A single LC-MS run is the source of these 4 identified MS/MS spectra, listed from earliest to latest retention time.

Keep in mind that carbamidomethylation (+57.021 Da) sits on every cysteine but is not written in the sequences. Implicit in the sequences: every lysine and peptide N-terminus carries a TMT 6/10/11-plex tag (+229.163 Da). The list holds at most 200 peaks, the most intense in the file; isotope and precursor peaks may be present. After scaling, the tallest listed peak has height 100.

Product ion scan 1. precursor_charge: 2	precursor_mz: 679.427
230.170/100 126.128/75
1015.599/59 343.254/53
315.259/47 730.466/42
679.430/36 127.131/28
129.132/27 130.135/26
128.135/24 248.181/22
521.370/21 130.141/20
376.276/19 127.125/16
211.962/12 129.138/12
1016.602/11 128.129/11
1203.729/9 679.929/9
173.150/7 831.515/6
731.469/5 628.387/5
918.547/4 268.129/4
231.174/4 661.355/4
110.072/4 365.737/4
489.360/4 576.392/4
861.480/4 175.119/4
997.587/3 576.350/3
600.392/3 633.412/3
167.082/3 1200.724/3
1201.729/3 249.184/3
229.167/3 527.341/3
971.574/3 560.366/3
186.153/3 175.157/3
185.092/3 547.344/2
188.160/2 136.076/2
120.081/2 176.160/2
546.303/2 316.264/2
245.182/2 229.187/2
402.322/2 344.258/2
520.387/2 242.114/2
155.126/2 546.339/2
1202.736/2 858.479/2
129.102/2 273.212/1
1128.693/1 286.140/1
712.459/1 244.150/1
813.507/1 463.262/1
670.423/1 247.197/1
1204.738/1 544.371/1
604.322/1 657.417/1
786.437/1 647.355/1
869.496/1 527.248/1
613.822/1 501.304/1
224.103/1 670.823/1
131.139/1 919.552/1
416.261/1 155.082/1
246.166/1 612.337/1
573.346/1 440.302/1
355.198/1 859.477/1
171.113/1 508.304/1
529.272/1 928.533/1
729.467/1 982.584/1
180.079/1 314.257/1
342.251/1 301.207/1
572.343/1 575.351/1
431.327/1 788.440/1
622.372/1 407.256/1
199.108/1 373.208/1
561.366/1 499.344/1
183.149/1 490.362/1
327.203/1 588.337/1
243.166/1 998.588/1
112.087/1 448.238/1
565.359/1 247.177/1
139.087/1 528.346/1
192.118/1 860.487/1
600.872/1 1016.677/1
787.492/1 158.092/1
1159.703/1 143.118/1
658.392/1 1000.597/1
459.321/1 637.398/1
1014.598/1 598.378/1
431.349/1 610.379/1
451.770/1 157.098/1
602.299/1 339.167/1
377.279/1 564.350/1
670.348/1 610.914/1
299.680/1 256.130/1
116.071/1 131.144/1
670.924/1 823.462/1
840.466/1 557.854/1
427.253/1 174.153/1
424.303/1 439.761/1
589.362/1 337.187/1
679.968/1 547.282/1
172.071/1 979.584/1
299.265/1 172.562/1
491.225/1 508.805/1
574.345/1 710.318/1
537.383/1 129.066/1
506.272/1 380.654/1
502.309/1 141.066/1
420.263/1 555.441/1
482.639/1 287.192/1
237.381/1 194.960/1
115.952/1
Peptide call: IPSTPGSLK
Est. probability: 0.99
Labelled peaks:
m/z 376.276: y1
m/z 489.360: y2
m/z 576.392: y3
m/z 633.412: y4
m/z 730.466: y5
m/z 365.737: y5^2
m/z 831.515: y6
m/z 416.261: y6^2
m/z 918.547: y7
m/z 1015.599: y8
m/z 508.304: y8^2
m/z 343.254: b1
m/z 527.341: b3
m/z 628.387: b4
m/z 869.496: b7
m/z 982.584: b8
m/z 712.459: y5-H2O
m/z 813.507: y6-H2O
m/z 407.256: y6-H2O^2
m/z 997.587: y8-H2O
m/z 610.379: b4-H2O
m/z 315.259: a1
m/z 499.344: a3
m/z 600.392: a4
m/z 670.423: parent-H2O^2
m/z 679.430: parent^2
m/z 155.082: int PG
m/z 157.098: int PS-CO
m/z 167.082: int PS-H2O
m/z 171.113: int TP-CO
m/z 185.092: int PS
m/z 199.108: int TP
m/z 224.103: int PGS-H2O
m/z 242.114: int PGS
m/z 256.130: int TPG
m/z 268.129: int PST-H2O
m/z 286.140: int PST
m/z 355.198: int PGSL
m/z 527.248: int PSTPGS
m/z 230.170: whole tag
m/z 126.128: reporter ion
m/z 127.125: reporter ion
m/z 127.131: reporter ion
m/z 128.129: reporter ion
m/z 128.135: reporter ion
m/z 129.132: reporter ion
m/z 129.138: reporter ion
m/z 130.135: reporter ion
m/z 130.141: reporter ion
m/z 131.139: reporter ion
m/z 131.144: reporter ion
m/z 231.174: whole tag iso1
m/z 316.264: a1 iso1
m/z 344.258: b1 iso1
m/z 377.279: y1 iso1
m/z 490.362: y2 iso1
m/z 508.805: y8^2 iso1
m/z 528.346: b3 iso1
m/z 670.924: parent-H2O^2 iso1
m/z 679.929: parent^2 iso1
m/z 731.469: y5 iso1
m/z 919.552: y7 iso1
m/z 998.588: y8-H2O iso1
m/z 1016.602: y8 iso1

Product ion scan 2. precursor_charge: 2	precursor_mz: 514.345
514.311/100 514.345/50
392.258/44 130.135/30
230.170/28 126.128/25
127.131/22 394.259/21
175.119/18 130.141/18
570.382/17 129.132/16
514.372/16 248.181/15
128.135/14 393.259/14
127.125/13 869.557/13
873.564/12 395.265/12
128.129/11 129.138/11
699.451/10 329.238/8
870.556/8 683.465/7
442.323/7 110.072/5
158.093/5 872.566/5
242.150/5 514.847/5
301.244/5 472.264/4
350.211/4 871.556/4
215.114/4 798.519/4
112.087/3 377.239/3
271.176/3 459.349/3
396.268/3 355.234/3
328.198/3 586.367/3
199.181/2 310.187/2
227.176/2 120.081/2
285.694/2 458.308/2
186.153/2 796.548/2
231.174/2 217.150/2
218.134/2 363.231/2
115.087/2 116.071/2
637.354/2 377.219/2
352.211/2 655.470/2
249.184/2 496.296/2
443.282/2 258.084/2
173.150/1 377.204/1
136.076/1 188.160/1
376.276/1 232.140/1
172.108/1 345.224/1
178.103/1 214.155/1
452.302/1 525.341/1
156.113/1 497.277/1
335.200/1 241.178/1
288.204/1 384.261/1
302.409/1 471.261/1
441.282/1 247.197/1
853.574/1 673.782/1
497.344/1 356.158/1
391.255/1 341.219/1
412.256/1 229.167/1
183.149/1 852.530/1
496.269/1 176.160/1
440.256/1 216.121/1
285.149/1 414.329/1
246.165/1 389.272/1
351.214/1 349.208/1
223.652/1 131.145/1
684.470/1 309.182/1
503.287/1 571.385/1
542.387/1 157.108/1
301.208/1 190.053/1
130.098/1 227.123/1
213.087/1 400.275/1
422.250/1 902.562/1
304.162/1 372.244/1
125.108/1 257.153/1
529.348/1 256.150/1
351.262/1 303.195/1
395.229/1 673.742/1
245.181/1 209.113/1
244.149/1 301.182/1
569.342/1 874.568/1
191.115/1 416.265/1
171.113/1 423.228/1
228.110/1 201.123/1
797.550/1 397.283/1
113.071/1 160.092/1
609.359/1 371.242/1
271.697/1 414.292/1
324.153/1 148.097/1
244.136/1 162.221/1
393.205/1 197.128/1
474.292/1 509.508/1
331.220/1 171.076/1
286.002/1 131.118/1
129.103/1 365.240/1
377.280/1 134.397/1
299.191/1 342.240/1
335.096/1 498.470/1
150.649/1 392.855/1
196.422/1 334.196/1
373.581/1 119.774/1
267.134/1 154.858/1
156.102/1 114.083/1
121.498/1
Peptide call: VIQILGR
Est. probability: 0.99
Labelled peaks:
m/z 175.119: y1
m/z 232.140: y2
m/z 345.224: y3
m/z 458.308: y4
m/z 586.367: y5
m/z 699.451: y6
m/z 329.238: b1
m/z 442.323: b2
m/z 570.382: b3
m/z 683.465: b4
m/z 796.548: b5
m/z 853.574: b6
m/z 157.108: y1-H2O
m/z 158.093: y1-NH3
m/z 215.114: y2-NH3
m/z 328.198: y3-NH3
m/z 441.282: y4-NH3
m/z 569.342: y5-NH3
m/z 301.244: a1
m/z 414.329: a2
m/z 542.387: a3
m/z 655.470: a4
m/z 514.345: parent^2
m/z 355.234: int IQI
m/z 412.256: int QILG
m/z 112.087: imm(R-NH3)
m/z 230.170: whole tag
m/z 126.128: reporter ion
m/z 127.125: reporter ion
m/z 127.131: reporter ion
m/z 128.129: reporter ion
m/z 128.135: reporter ion
m/z 129.132: reporter ion
m/z 129.138: reporter ion
m/z 130.135: reporter ion
m/z 130.141: reporter ion
m/z 131.145: reporter ion
m/z 231.174: whole tag iso1
m/z 514.847: parent^2 iso1
m/z 571.385: b3 iso1
m/z 684.470: b4 iso1
m/z 797.550: b5 iso1

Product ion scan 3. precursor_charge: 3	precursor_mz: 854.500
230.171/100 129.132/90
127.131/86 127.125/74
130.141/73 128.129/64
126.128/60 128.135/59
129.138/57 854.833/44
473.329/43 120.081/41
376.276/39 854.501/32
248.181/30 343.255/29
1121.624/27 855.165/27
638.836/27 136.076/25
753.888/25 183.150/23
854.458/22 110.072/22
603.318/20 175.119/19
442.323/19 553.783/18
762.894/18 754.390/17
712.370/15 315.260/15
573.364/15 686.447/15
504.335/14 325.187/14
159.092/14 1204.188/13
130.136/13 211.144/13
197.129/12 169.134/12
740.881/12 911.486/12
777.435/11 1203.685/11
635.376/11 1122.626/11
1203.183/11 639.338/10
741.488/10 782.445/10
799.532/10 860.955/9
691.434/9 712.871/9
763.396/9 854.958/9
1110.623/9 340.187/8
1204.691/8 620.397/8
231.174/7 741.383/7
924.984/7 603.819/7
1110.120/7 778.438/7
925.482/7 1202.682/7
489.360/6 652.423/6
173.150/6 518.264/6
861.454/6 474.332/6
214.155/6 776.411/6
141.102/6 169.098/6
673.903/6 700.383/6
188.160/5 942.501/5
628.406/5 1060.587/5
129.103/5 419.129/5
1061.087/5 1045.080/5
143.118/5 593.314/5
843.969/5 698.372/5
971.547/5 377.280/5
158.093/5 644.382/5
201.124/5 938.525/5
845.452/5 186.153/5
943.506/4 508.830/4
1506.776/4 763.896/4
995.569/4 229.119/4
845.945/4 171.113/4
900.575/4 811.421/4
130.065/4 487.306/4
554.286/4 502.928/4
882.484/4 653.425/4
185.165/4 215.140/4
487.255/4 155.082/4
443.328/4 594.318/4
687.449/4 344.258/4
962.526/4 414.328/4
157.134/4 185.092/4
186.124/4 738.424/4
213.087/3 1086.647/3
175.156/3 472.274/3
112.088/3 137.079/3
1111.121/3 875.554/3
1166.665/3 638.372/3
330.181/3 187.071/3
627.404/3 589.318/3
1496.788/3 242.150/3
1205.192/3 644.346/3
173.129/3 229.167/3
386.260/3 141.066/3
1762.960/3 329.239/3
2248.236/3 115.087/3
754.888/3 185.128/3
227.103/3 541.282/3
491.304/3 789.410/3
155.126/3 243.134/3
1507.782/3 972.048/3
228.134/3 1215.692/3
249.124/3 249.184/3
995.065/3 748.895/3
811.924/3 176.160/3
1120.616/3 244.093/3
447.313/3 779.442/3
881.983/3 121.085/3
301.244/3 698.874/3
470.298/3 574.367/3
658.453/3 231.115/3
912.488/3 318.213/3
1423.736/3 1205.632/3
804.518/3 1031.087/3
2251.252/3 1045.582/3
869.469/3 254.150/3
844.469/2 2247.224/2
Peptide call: LVMLLTGEESIRDAIAFPK
Est. probability: 0.99
Labelled peaks:
m/z 376.276: y1
m/z 473.329: y2
m/z 620.397: y3
m/z 691.434: y4
m/z 804.518: y5
m/z 875.554: y6
m/z 673.903: y10^2
m/z 738.424: y11^2
m/z 1762.960: y14
m/z 881.983: y14^2
m/z 938.525: y15^2
m/z 995.065: y16^2
m/z 1060.587: y17^2
m/z 1110.120: y18^2
m/z 343.255: b1
m/z 442.323: b2
m/z 573.364: b3
m/z 686.447: b4
m/z 799.532: b5
m/z 900.575: b6
m/z 1086.647: b8
m/z 1215.692: b9
m/z 843.969: b13^2
m/z 971.547: b16^2
m/z 1045.080: b17^2
m/z 315.260: a1
m/z 414.328: a2
m/z 658.453: a4
m/z 854.501: parent^3
m/z 112.088: imm(R-NH3)
m/z 120.081: imm(F)
m/z 230.171: whole tag
m/z 126.128: reporter ion
m/z 127.125: reporter ion
m/z 127.131: reporter ion
m/z 128.129: reporter ion
m/z 128.135: reporter ion
m/z 129.132: reporter ion
m/z 129.138: reporter ion
m/z 130.136: reporter ion
m/z 130.141: reporter ion
m/z 121.085: imm(F) iso1
m/z 231.174: whole tag iso1
m/z 344.258: b1 iso1
m/z 377.280: y1 iso1
m/z 443.328: b2 iso1
m/z 474.332: y2 iso1
m/z 574.367: b3 iso1
m/z 687.449: b4 iso1
m/z 844.469: b13^2 iso1
m/z 854.833: parent^3 iso1
m/z 855.165: parent^3 iso2
m/z 882.484: y14^2 iso1
m/z 972.048: b16^2 iso1
m/z 995.569: y16^2 iso1
m/z 1045.582: b17^2 iso1
m/z 1061.087: y17^2 iso1
m/z 1110.623: y18^2 iso1
m/z 1111.121: y18^2 iso2

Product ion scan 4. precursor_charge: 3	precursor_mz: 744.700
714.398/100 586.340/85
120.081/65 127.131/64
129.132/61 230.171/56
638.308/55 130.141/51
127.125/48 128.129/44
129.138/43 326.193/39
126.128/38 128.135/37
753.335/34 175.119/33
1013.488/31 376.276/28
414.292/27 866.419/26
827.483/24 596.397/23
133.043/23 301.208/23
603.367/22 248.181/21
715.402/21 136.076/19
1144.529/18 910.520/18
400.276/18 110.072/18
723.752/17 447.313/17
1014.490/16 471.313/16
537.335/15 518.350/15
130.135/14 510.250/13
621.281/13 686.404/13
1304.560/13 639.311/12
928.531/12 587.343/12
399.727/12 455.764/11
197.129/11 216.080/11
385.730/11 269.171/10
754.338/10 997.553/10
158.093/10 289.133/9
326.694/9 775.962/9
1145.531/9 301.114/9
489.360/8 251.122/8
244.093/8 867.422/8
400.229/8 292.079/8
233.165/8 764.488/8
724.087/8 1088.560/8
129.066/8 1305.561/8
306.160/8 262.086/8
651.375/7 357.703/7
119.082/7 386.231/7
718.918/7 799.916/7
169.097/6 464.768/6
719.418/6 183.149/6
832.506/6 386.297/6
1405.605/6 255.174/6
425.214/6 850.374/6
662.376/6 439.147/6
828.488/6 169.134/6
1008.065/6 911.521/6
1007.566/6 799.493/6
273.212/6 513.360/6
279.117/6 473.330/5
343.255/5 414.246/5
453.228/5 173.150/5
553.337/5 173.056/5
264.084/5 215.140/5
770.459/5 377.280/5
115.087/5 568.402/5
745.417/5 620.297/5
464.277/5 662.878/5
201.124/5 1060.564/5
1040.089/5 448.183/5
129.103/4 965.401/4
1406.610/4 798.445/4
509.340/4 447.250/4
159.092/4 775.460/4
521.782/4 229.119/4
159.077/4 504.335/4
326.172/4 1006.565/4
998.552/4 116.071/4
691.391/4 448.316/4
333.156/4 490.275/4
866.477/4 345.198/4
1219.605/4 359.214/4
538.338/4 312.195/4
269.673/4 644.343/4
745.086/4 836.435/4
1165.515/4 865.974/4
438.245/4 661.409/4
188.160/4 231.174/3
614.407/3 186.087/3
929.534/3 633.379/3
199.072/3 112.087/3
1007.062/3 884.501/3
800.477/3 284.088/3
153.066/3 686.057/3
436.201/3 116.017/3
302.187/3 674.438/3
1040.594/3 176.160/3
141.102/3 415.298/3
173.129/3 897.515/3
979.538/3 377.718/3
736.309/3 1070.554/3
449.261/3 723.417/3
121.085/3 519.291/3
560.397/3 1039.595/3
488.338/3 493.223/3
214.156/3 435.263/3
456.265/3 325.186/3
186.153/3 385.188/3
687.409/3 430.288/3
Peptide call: AIGDQLTCMFIDQGFMR
Est. probability: 0.99
Labelled peaks:
m/z 175.119: y1
m/z 306.160: y2
m/z 453.228: y3
m/z 510.250: y4
m/z 638.308: y5
m/z 753.335: y6
m/z 866.419: y7
m/z 1013.488: y8
m/z 1144.529: y9
m/z 1304.560: y10
m/z 1405.605: y11
m/z 301.208: b1
m/z 414.292: b2
m/z 471.313: b3
m/z 586.340: b4
m/z 714.398: b5
m/z 827.483: b6
m/z 928.531: b7
m/z 1088.560: b8
m/z 1219.605: b9
m/z 158.093: y1-NH3
m/z 289.133: y2-NH3
m/z 436.201: y3-NH3
m/z 493.223: y4-NH3
m/z 621.281: y5-NH3
m/z 736.309: y6-NH3
m/z 910.520: b7-H2O
m/z 1070.554: b8-H2O
m/z 273.212: a1
m/z 386.297: a2
m/z 686.404: a5
m/z 799.493: a6
m/z 1060.564: a8
m/z 173.056: int GD
m/z 186.087: int QG
m/z 197.129: int LT-H2O
m/z 201.124: int ID-CO
m/z 215.140: int LT
m/z 229.119: int ID
m/z 244.093: int DQ
m/z 251.122: int MF-CO
m/z 262.086: int TC
m/z 264.084: int CM-CO
m/z 279.117: int MF
m/z 292.079: int CM
m/z 301.114: int GDQ
m/z 333.156: int QGF
m/z 439.147: int CMF
m/z 448.183: int DQGF
m/z 112.087: imm(R-NH3)
m/z 120.081: imm(F)
m/z 133.043: imm(C(cam))
m/z 230.171: whole tag
m/z 126.128: reporter ion
m/z 127.125: reporter ion
m/z 127.131: reporter ion
m/z 128.129: reporter ion
m/z 128.135: reporter ion
m/z 129.132: reporter ion
m/z 129.138: reporter ion
m/z 130.135: reporter ion
m/z 130.141: reporter ion
m/z 121.085: imm(F) iso1
m/z 231.174: whole tag iso1
m/z 415.298: b2 iso1
m/z 587.343: b4 iso1
m/z 639.311: y5 iso1
m/z 687.409: a5 iso1
m/z 715.402: b5 iso1
m/z 754.338: y6 iso1
m/z 828.488: b6 iso1
m/z 867.422: y7 iso1
m/z 911.521: b7-H2O iso1
m/z 929.534: b7 iso1
m/z 1014.490: y8 iso1
m/z 1145.531: y9 iso1
m/z 1305.561: y10 iso1
m/z 1406.610: y11 iso1
Likely interfering peptide: GIPVPAFSASLDYFDSYR [z=3] - b2 400.276, y3 425.214, b4 596.397, b6 764.488, y6 850.374, y7 965.401, y9 1165.515

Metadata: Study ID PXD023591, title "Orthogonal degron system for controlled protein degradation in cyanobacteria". The specimen is from Synechococcus elongatus PCC 7942 = FACHB-805. Experimental condition: strain: PCC 7942; method: TMT labelling, nanoLC-MS/MS Q Exactive HF-X, HCD DDA; mixed conditions: uninduced, 2 h induced, 4 h induced degron system (3 replicates each). Peptides were generated by digestion with trypsin.